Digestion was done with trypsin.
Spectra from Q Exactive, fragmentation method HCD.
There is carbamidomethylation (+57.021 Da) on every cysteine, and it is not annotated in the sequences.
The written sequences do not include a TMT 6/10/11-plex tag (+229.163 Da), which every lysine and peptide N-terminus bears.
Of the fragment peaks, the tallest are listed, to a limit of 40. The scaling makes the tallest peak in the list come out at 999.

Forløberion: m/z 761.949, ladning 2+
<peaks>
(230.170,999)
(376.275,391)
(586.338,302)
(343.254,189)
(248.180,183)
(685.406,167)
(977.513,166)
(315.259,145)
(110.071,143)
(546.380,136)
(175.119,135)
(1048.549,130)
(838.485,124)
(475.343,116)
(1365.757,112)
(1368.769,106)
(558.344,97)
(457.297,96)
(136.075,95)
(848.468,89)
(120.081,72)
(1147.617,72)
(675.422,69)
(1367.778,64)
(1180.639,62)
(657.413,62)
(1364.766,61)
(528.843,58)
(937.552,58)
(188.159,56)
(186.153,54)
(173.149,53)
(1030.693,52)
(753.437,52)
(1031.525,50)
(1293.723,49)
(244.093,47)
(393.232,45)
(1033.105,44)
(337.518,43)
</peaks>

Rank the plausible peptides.
LNEVYEAVK [very high]

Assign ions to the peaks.
136.075 = Imm-Y, 230.170 = cleaved tag, 244.093 = int NE, 315.259 = a1, 343.254 = b1, 376.275 = y1, 457.297 = b2, 475.343 = y2, 546.380 = y3, 558.344 = a3, 586.338 = b3, 657.413 = y4-H2O, 675.422 = y4, 685.406 = b4, 753.437 = parent-NH3++, 838.485 = y5, 848.468 = b5, 937.552 = y6, 977.513 = b6, 1031.525 = b7-NH3, 1048.549 = b7, 1147.617 = b8, 1180.639 = y8

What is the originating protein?
Protein polybromo-1 (Pbrm1, Q8BSQ9), residues 662 to 670.

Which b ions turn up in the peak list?
b1, b2, b3, b4, b5, b6, b7 and b8.

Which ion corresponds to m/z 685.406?
What appears at m/z 685.406 is b4, namely the first 4 residues (LNEV), charge 1+.

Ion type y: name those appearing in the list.
y1, y2, y3, y4, y5, y6 and y8.